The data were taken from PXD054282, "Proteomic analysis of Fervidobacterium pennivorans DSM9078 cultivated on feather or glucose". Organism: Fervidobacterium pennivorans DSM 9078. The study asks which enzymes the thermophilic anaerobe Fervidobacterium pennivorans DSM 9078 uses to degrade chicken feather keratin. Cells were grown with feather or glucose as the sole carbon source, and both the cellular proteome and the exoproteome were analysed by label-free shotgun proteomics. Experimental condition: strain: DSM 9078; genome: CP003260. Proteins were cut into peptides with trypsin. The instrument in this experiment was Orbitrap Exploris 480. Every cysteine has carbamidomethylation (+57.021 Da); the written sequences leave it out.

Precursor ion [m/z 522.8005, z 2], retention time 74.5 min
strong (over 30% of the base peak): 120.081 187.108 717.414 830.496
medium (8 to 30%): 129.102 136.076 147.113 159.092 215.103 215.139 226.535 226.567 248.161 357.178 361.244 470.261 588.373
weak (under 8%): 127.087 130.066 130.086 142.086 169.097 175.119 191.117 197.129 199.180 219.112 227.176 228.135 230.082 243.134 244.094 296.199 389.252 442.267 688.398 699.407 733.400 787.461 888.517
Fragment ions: y1 +K = 147.113; y2 +T = 248.161; y3 +L = 361.244; y5 +NI = 588.373; y6 +E = 717.414; y7 +I = 830.496; b2 +DV = 215.103; y1-H2O = 129.102; y1-NH3 = 130.086; y6-H2O = 699.407; a2 = 187.108; LT-H2O internal = 197.129; IL-CO internal = 199.180; LT internal = 215.139; IL internal = 227.176; NI internal = 228.135; IE internal = 243.134; EN internal = 244.094; IEN internal = 357.178; NILT internal = 442.267; IENI internal = 470.261
Potential peptides:
#1 DVIENILTK	99%
Chemical formula: C46H81N11O16
Monoisotopic mass: 1043.5863 Da
Intensity explained: 69%
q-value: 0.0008
Neutral mass: 1043.586 Da